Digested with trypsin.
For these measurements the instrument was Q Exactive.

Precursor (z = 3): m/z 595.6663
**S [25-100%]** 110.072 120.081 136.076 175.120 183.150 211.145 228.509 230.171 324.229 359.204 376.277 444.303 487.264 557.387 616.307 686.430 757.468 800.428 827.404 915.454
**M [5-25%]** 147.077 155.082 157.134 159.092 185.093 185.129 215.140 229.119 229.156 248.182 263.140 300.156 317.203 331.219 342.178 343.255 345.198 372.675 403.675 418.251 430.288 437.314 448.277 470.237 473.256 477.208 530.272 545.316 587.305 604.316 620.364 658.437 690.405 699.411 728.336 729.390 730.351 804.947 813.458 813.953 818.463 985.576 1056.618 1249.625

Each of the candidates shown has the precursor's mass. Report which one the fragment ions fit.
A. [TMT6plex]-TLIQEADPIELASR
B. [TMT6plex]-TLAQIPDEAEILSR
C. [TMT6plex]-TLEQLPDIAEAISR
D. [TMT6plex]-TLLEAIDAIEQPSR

D, namely [TMT6plex]-TLLEAIDAIEQPSR.

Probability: 0.99
Ions assigned: y1 (175.120) | cleaved tag (230.171) | int AID (300.156) | b1 (331.219) | y3-NH3 (342.178) | y3 (359.204) | b2 (444.303) | y4-NH3 (470.237) | y4 (487.264) | b3 (557.387) | y5 (616.307) | a4 (658.437) | b4 (686.430) | y6 (729.390) | b5 (757.468) | y7 (800.428) | y8 (915.454) | b7 (985.576) | b8 (1056.618)